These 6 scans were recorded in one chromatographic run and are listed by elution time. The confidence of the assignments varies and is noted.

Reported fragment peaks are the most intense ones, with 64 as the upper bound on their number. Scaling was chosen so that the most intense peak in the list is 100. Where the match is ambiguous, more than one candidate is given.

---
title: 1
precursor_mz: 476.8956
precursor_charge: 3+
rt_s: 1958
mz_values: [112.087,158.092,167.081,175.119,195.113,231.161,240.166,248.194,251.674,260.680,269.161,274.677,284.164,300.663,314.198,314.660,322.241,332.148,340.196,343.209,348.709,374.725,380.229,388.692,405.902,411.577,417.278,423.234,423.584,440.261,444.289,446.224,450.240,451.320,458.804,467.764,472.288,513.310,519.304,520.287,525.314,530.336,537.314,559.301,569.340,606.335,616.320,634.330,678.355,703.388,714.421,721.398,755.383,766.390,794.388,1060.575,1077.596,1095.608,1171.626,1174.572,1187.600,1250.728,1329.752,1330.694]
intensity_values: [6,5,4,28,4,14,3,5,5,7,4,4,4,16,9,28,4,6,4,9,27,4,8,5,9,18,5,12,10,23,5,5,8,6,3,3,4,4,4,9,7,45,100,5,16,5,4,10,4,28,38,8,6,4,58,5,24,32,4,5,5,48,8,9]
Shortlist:
  (+304.21)-RS(+79.97)PS(+79.97)PPPAR (near certain, 99%)
Species: Mus musculus
Peak identities:
y1	175.119
y3	343.209
y4	440.261
y5	537.314
y5++	269.161
b1++	231.161
b2++	314.660
y1-NH3	158.092
y4-NH3	423.234
y5-NH3	520.287
y6-H3PO4	606.335
y7-H3PO4	703.388
b2-H3PO4	530.336
b3-H3PO4++	314.198
b4-H3PO4	794.388
b5-H3PO4++	446.224
internal-PP	195.113
immonium R-NH3	112.087

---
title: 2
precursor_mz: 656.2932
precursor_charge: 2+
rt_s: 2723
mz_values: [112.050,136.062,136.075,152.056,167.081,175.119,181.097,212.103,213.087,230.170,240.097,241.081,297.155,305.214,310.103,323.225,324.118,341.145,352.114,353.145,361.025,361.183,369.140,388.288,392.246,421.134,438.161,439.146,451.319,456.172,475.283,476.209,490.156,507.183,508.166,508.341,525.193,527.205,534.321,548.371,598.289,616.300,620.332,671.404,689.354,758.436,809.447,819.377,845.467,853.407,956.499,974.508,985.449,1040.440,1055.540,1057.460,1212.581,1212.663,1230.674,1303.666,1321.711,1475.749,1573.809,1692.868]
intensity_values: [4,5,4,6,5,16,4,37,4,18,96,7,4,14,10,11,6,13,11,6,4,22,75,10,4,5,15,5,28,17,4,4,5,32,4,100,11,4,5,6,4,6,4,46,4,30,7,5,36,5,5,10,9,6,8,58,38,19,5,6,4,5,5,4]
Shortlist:
  (+42.01)-S(+79.97)QESSYGK(+304.21) (near certain, 99%)
Species: Mus musculus
Peak identities:
y1	451.319
y2	508.341
y3	671.404
y4	758.436
y5	845.467
y6	974.508
y6-H2O	956.499
b2-H3PO4	240.097
b3-H3PO4	369.140
b4-H3PO4	456.172
immonium Y	136.075
whole tag	305.214

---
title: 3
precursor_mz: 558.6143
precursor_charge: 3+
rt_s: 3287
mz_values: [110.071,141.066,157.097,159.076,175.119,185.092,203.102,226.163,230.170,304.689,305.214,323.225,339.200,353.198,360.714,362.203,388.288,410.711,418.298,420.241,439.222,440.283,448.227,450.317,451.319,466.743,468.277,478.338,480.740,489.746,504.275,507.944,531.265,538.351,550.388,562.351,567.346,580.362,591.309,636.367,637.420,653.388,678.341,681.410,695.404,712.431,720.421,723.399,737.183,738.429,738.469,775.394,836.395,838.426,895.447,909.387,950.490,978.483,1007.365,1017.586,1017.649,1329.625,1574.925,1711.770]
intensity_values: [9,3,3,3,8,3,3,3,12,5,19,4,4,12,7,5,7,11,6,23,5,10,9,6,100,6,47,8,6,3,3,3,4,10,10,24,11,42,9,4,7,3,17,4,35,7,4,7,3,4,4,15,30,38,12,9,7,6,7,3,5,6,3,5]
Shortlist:
  (+304.21)-YVS(+79.97)SDGTEK(+304.21) (likely, 65%)
  (+304.21)-YVSS(+79.97)DGTEK(+304.21) (long shot, 35%)
Species: Mus musculus
Peak identities (best match):
y1	451.319
y1++	226.163
y2	580.362
y3	681.410
y4	738.429
b1	468.277
b2	567.346
y2-H2O	562.351
y4-H2O	720.421
y4-H2O++	360.714
b3-H3PO4	636.367
b4-H3PO4	723.399
b5-H3PO4	838.426
b6-H3PO4	895.447
a1	440.283
internal-GT-H2O	141.066
internal-GT	159.076
whole tag	305.214

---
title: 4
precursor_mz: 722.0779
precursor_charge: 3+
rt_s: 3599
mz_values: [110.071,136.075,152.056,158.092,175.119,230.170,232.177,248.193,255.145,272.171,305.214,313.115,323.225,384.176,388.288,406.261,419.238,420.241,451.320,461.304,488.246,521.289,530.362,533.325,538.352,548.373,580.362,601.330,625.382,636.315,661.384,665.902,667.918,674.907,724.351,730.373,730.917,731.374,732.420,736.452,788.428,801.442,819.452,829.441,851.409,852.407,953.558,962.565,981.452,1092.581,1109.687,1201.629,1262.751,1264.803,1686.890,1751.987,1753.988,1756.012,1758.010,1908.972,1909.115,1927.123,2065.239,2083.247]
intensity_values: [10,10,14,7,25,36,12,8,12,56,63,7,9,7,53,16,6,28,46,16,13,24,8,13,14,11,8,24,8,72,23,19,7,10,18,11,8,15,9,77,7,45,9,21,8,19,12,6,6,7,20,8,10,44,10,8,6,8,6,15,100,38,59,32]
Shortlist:
  (+304.21)-DLQAS(+79.97)PK(+304.21)PTSK(+304.21) (near certain, 98%)
Species: Mus musculus
Peak identities:
y1	451.320
y2	538.352
y4	736.452
b1	420.241
b2	533.325
b3	661.384
b4	732.420
y7-H3PO4++	667.918
b5-H3PO4	801.442
b7-H3PO4++	665.902
whole tag	305.214

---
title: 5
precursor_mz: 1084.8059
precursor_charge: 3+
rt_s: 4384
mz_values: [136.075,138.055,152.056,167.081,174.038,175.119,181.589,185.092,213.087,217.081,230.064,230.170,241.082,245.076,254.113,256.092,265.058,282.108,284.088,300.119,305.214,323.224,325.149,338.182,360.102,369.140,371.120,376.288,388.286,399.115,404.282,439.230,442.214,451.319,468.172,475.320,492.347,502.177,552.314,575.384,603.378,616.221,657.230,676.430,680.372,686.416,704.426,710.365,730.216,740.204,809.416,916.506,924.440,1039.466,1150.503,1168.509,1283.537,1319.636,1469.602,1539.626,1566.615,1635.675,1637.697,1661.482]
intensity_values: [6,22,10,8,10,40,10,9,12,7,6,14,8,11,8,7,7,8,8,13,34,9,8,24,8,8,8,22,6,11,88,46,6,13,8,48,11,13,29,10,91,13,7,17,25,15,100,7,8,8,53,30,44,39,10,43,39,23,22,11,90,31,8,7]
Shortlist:
  (+304.21)-VAQTPDSSDGGLS(+79.97)PSGEDEDDEQLTYR (toss-up, 50%)
  (+304.21)-VAQTPDSSDGGLSPS(+79.97)GEDEDDEQLTYR (toss-up, 45%)
Species: Mus musculus
Peak identities (best match):
y1	175.119
y2	338.182
y3	439.230
y4	552.314
y5	680.372
y6	809.416
y7	924.440
y8	1039.466
y9	1168.509
y10	1283.537
y12	1469.602
b1	404.282
b2	475.320
b3	603.378
b4	704.426
b6	916.506
b11	1319.636
y9-H2O	1150.503
y14-H2O	1635.675
b4-H2O	686.416
a1	376.288
a3	575.384
a4	676.430
internal-PS-H2O	167.081
internal-PS	185.092
internal-PD	213.087
internal-ED-CO	217.081
internal-ED	245.076
internal-S(+79.97)P	265.058
internal-PDS-H2O	282.108
internal-PDS	300.119
internal-DED	360.102
internal-PDSSD	502.177
immonium Y	136.075
whole tag	305.214

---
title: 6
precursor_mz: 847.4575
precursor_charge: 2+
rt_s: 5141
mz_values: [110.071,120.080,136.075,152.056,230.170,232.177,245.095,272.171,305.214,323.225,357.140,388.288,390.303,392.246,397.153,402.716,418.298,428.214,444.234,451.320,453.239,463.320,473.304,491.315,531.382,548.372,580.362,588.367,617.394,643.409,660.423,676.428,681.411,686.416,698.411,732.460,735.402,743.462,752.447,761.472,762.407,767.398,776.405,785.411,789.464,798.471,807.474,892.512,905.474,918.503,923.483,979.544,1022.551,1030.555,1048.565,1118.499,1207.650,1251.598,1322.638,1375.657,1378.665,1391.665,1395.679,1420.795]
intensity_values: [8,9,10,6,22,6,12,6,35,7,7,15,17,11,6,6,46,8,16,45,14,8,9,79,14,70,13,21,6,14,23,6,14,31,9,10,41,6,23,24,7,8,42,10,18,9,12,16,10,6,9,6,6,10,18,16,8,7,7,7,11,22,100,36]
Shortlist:
  (+304.21)-IIETMSS(+79.97)PK(+304.21) (near certain, 98%)
Species: Mus musculus
Peak identities:
y1	451.320
y2	548.372
b1	418.298
b2	531.382
b3	660.423
b4	761.472
b5	892.512
b6	979.544
y3-H3PO4	617.394
b4-H2O	743.462
b7-H3PO4	1048.565
a1	390.303
prec-H3PO4++	798.471
whole tag	305.214

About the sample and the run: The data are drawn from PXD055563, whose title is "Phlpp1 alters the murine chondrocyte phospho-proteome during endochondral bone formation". Species sampled: Mus musculus. Proteins were cut into peptides with trypsin. The instrument used was Orbitrap Fusion Lumos.